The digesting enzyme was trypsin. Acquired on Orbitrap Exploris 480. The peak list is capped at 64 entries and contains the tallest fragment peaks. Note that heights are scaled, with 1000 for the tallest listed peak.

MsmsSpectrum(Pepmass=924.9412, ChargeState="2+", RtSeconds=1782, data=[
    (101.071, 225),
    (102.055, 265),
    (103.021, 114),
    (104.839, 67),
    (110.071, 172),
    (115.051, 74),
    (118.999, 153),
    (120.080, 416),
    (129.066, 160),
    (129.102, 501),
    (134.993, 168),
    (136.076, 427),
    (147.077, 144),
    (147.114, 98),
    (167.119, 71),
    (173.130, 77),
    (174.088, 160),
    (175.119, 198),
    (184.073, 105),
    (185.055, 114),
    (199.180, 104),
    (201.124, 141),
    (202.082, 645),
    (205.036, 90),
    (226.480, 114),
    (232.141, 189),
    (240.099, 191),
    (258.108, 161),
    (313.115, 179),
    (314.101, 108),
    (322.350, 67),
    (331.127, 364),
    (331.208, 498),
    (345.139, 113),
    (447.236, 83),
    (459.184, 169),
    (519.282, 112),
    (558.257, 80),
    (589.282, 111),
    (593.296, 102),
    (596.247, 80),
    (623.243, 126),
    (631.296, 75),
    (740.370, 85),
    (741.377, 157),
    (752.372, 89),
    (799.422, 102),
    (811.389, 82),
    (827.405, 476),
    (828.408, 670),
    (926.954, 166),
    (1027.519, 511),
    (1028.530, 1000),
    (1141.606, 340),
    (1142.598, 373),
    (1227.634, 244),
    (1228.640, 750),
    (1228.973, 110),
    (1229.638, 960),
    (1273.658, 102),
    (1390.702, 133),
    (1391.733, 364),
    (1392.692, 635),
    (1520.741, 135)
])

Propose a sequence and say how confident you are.
NSEQYSITVSFFDVGR - very strong, 99%

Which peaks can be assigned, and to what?
202.082  b2
1027.519  y9
331.208  y3
827.405  y7
136.076  immonium Y
120.080  immonium F
331.127  b3
102.055  immonium E
1227.634  y11
101.071  immonium Q
175.119  y1
232.141  y2
313.115  b3-H2O
459.184  b4
174.088  a2
1390.702  y12
185.055  b2-NH3
345.139  internal SEQ
314.101  b3-NH3
184.073  b2-H2O
740.370  y6

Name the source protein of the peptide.
DNA polymerase alpha-binding protein (CTF4, Q01454), residues 507 to 522.

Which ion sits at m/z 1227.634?
That's y11 at m/z 1227.634, in other words the last 11 residues (SITVSFFDVGR), charge 1+.